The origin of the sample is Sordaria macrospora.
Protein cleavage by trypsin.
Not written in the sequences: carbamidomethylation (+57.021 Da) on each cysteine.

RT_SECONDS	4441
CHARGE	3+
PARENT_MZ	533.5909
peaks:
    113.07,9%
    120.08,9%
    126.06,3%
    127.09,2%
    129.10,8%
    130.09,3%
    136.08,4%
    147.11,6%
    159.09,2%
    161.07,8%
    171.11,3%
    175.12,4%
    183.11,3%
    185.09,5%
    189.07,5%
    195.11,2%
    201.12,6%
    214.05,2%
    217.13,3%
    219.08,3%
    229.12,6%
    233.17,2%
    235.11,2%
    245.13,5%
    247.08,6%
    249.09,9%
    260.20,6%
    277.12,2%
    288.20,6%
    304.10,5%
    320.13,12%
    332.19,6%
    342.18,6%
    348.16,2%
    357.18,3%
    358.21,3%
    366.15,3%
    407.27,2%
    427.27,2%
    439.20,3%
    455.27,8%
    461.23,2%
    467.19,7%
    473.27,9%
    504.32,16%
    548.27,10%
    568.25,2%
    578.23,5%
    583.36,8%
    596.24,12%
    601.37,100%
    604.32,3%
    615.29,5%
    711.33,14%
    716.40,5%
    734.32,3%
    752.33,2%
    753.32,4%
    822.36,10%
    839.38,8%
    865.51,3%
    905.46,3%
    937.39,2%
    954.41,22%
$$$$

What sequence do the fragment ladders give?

The precursor at m/z 533.5909 with charge 3+ has a neutral mass of 1597.751 Da.

y ions: C-terminus first, starting mass water plus a proton (19.018):
y1 147.11: +128.09 = K
y2 260.20: +113.09 = L/I
y3 407.27: +147.07 = F
y4 504.32: +97.05 = P
y5 601.37: +97.05 = P
y6 716.40: +115.03 = D
Subtract the last y ion from the whole peptide (MH+): 882.36 = a gap that this step does not resolve

From the N-terminus, the b series, with one proton (1.007) as its origin:
b2 249.09: +248.08 = a gap consistent with M(+15.99) + T
b3 320.13: +71.04 = A
b4 467.19: +147.06 = F
b5 596.24: +129.05 = E
b 752.33: +156.09 = a gap consistent with R, or G + V

b 752.33 plus y 716.40 differs from the neutral mass plus two protons by 131.04 = M

Sequence with mass gaps: <gap 248.08>AFE<gap 156.09>MDPPFLK. Read L as L or I.

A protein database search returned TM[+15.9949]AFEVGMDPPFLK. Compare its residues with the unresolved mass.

248.08: TM[+15.9949], 248.083 by calculation
156.09: VG, 156.090 by calculation
The peptide's calculated mass is 1597.752 Da.

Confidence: confident, 99%
Peak identities:
120.08 immonium F
129.10 y1-H2O
130.09 y1-NH3
147.11 y1
161.07 int. GM-CO
185.09 b2-CH4SO
189.07 int. GM
195.11 int. PP
201.12 int. EV-CO
217.13 int. PF-CO
219.08 int. M[+15.9949]A
229.12 int. EV
245.13 int. PF
247.08 int. MD
249.09 b2
260.20 y2
277.12 int. FE
304.10 int. GMD
320.13 b3
342.18 int. PPF
348.16 int. AFE
358.21 int. PFL
366.15 int. M[+15.9949]AF
407.27 y3
439.20 a4
455.27 int. PPFL
467.19 b4
504.32 y4
568.25 a5
578.23 b5-H2O
596.24 b5
601.37 y5
716.40 y6
734.32 b7-H2O
752.33 b7